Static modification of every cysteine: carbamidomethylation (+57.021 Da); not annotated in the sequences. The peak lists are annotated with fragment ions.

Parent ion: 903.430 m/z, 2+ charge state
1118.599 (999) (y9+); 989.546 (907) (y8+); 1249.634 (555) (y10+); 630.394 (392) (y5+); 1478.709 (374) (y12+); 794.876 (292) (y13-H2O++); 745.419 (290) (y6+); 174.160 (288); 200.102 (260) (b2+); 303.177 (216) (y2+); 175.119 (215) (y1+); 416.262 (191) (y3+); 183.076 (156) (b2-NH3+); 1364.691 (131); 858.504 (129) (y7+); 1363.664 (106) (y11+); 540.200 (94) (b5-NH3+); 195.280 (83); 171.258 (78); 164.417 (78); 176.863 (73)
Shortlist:
#1 AQQDNMEMLDTILQR (prob. 99%)
PTMs: none
Theoretical neutral mass: 1804.8448 Da
Explained intensity: 88%
Bond coverage: 12 of 14
Protein: Saccharopine dehydrogenase (aass-1, U4PFH6)
Location: 121-135
Observed mass: 1804.845 Da

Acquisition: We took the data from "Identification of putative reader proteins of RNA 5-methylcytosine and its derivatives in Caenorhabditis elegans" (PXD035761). This sample is of Caenorhabditis elegans origin. Experimental condition: material: whole worm lysate, RNA bait pulldown; time: gravid adult; medium: NGM plates with E. coli HB101. enzyme=trypsin. What were the spectra measured on? Q Exactive. Charge deconvolution was applied to those fragments whose charge was readable.